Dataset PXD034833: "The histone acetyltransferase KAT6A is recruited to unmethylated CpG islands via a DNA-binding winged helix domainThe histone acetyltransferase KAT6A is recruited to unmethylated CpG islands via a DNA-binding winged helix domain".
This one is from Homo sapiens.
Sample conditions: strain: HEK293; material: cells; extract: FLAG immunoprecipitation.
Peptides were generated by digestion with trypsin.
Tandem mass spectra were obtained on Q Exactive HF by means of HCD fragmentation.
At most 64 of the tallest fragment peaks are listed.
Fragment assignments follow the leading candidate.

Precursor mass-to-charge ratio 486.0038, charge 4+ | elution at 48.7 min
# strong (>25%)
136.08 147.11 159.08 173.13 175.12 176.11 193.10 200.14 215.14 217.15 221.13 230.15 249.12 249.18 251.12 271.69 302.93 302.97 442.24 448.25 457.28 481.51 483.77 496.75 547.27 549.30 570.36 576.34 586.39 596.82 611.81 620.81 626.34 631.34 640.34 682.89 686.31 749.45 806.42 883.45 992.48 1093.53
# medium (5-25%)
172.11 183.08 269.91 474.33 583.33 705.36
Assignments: 147.11 [y1] | 576.34 [y5] | 806.42 [y7] | 992.48 [y9] | 496.75 [y9++] | 1093.53 [y10] | 547.27 [y10++] | 620.81 [y11++] | 230.15 [b2] | 457.28 [b4] | 570.36 [b5]
Best candidate: TKNILMFTGETEATKEK, probability 99%
Modified residues: none; Chemical formula: C84H141N21O29S; Calculated mass: 1939.9925 Da; Precursor error: -3.3 ppm; Explained intensity: 27%; Cleavages seen: 9 of 16; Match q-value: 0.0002; Organism: Homo sapiens; Observed mass: 1939.986 Da